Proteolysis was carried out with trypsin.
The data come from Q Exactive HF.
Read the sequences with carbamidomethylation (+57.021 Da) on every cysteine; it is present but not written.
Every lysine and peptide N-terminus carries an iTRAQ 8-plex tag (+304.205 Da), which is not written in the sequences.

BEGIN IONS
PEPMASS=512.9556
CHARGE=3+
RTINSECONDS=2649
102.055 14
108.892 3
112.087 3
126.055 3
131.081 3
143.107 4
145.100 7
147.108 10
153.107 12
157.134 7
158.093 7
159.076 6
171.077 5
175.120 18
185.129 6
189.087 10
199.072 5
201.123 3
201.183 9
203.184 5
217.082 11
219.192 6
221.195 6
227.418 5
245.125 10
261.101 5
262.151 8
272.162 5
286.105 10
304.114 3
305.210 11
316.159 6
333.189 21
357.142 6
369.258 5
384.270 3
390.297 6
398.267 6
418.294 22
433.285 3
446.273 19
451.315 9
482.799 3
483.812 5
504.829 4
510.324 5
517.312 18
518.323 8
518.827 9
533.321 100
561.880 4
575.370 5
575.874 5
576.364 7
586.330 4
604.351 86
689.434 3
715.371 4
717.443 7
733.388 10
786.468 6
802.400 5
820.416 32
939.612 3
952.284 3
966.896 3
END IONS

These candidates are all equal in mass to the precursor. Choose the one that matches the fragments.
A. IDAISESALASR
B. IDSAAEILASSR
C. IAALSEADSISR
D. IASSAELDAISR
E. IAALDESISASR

Final answer: A, IDAISESALASR. Matched fragment ions of the b and y series: 11 for A, 4 for B, 3 for C, 5 for D and 4 for E.

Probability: 99%
Interpreted peaks: 102.055 (immonium E); 112.087 (immonium R-NH3); 131.081 (int(SA-CO)); 157.134 (int(AI-CO)); 158.093 (y1-NH3); 159.076 (int(SA)); 175.120 (y1); 185.129 (int(AI)); 189.087 (int(SE-CO)); 199.072 (int(SE-H2O)); 201.123 (int(IS)); 217.082 (int(SE)); 245.125 (y2-NH3); 262.151 (y2); 272.162 (int(AIS)); 286.105 (int(SES-H2O)); 304.114 (int(SES)); 316.159 (y3-NH3); 333.189 (y3); 390.297 (a1); 418.294 (b1); 446.273 (y4); 517.312 (y5); 533.321 (b2); 576.364 (a3); 586.330 (y6-H2O); 604.351 (b3); 715.371 (y7-H2O); 717.443 (b4); 733.388 (y7); 786.468 (b5-H2O); 802.400 (y8-H2O); 820.416 (y8)